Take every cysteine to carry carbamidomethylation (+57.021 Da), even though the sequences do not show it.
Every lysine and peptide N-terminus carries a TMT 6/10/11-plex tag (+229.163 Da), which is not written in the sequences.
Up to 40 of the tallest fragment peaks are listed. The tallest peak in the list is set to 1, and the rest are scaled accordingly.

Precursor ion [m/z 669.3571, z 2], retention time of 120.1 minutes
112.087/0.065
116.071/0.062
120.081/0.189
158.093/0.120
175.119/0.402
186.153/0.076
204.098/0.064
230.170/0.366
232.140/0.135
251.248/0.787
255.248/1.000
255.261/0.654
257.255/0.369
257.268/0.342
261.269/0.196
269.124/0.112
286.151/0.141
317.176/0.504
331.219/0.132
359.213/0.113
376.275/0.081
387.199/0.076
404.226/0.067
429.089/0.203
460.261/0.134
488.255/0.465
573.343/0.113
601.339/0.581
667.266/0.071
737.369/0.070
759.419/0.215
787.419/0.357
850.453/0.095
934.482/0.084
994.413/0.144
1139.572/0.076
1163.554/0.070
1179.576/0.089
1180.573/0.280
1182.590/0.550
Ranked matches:
1. EELWFTQR, 99%
Molecular formula: C59[13C]4H93N14[15N]O17 | Calculated monoisotopic mass: 1336.6978 Da | Precursor mass error: +1.3 ppm | Backbone bonds with an ion: 6 of 7 | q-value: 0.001 | Organism: Cyprinodon variegatus | Measured neutral mass: 1336.700 Da | Cleavage: one end was not made by the enzyme | Residues the ladder does not order: T6-Q7
Fragment assignments:
112.087 R-17 immonium
120.081 F immonium
158.093 y1-17
175.119 y1
230.170 intact tag
286.151 y2-17
331.219 a1
359.213 b1
387.199 y3-17
404.226 y3
460.261 a2
488.255 b2
573.343 a3
601.339 b3
737.369 y5
759.419 a4
787.419 b4
850.453 y6
934.482 b5

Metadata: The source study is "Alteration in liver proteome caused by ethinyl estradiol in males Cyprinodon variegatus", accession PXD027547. Taxon: Cyprinodon variegatus. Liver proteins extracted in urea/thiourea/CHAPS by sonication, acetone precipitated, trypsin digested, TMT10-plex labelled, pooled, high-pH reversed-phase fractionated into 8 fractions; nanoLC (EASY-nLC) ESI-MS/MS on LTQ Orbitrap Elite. Sample details: run type: fraction series; material: liver; sex: male; TMT mix: 5 ethinyl estradiol 100 ng/L pools and 5 solvent control (DMSO) pools; time: 7 days exposure. Proteolysis was carried out with trypsin. Which instrument? LTQ Orbitrap Elite.